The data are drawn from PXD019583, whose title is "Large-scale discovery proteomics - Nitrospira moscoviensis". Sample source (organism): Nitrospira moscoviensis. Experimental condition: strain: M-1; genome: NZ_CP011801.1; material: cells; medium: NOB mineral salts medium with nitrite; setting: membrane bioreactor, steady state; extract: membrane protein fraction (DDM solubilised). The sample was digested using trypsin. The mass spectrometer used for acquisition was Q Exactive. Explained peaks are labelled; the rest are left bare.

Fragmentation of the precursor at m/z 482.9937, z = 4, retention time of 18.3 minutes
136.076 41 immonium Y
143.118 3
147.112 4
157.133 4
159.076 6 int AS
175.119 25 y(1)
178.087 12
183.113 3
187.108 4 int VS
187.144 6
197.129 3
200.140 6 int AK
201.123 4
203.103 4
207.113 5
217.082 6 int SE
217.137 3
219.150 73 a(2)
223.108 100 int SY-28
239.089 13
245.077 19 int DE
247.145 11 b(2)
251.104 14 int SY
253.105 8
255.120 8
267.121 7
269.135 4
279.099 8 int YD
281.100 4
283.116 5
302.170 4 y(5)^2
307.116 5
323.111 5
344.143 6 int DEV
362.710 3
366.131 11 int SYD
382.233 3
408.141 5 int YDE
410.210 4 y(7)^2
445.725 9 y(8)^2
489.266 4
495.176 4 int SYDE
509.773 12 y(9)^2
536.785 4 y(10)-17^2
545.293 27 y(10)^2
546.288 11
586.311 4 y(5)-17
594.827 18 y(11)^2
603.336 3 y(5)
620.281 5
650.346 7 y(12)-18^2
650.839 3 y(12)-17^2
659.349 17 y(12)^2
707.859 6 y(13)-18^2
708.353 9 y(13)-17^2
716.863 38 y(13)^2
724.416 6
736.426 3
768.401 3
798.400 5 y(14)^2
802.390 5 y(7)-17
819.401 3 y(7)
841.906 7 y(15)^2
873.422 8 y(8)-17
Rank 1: FVSYDEVAKASESQGRR
Conf.: 99%
Mods: none; Precursor error: +3.6 ppm; Share of listed intensity explained: 78%; Bonds covered: 11 of 16; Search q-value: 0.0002; Organism: Nitrospira moscoviensis; Measured neutral mass: 1927.946 Da